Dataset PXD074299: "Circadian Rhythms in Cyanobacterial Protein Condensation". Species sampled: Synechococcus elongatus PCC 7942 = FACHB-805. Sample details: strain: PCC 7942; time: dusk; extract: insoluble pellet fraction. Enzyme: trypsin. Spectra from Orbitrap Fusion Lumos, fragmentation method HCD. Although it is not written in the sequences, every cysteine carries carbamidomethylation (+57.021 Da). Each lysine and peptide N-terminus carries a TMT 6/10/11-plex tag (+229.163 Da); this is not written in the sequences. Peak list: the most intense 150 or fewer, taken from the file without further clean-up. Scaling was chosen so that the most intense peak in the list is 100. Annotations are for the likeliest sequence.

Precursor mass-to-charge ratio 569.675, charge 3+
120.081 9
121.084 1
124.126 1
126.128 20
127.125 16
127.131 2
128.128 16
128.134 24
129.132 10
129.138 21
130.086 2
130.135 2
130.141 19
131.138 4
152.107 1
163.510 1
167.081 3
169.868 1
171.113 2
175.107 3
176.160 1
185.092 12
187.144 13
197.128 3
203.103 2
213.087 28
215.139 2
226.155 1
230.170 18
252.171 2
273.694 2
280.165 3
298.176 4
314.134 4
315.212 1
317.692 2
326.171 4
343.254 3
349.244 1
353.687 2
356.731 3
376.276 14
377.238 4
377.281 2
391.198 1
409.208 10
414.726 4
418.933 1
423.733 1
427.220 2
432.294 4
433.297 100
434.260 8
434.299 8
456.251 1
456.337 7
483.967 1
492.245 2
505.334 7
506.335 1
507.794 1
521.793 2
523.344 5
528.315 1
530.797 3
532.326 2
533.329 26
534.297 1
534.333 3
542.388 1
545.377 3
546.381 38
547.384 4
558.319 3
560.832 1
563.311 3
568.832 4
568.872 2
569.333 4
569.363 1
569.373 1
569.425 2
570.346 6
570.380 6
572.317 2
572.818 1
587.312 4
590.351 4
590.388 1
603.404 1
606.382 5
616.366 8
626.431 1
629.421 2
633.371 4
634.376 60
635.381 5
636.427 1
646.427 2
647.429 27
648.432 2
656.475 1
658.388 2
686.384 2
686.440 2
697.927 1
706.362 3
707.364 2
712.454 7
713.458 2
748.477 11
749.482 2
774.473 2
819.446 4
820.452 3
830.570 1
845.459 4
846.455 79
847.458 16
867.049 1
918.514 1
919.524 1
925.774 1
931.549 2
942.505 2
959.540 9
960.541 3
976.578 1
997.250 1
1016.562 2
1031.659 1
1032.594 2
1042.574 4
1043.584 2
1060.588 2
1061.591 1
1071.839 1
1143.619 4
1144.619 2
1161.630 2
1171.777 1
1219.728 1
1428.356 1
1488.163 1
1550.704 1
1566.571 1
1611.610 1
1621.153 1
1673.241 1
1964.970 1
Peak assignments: 376.28 y1, 433.30 y2, 546.38 y3, 273.69 y3^2, 647.43 y4, 748.48 y5, 377.24 b1, 434.26 b2, 533.33 b3, 634.38 b4, 846.46 b6, 959.54 b7, 1060.59 b8, 1161.63 b9, 629.42 y4-H2O, 315.21 y4-H2O^2, 528.32 y8-H2O^2, 616.37 b4-H2O, 1042.57 b8-H2O, 1143.62 b9-H2O, 349.24 a1, 505.33 a3, 606.38 a4, 931.55 a7, 1032.59 a8, 171.11 internal LG, 175.11 internal TT-CO, 185.09 internal PD-CO, 187.14 internal LT-CO, 197.13 internal LT-H2O, 203.10 internal TT, 213.09 internal PD, 215.14 internal LT, 280.17 internal VTP-H2O, 298.18 internal VTP, 314.13 internal TPD, 326.17 internal PDL, 427.22 internal TPDL, 120.08 imm. F, 230.17 intact tag, 126.13 reporter ion, 127.13 reporter ion, 127.13 reporter ion, 128.13 reporter ion, 128.13 reporter ion, 129.13 reporter ion, 129.14 reporter ion, 130.14 reporter ion, 130.14 reporter ion, 131.14 reporter ion, 121.08 imm. F M+1, 377.28 y1 M+1, 434.30 y2 M+1, 506.34 a3 M+1, 534.33 b3 M+1, 547.38 y3 M+1, 635.38 b4 M+1, 648.43 y4 M+1, 749.48 y5 M+1, 847.46 b6 M+1, 960.54 b7 M+1, 1043.58 b8-H2O M+1, 1061.59 b8 M+1, 1144.62 b9-H2O M+1
Candidate sequences:
1. FGVTPDLTTLGK [confident, 99%]
PTMs: only the fixed ones; Elemental formula: C73[13C]8H133N15[15N]2O22; Bond coverage: 10 of 11; Measured neutral mass: 1706.003 Da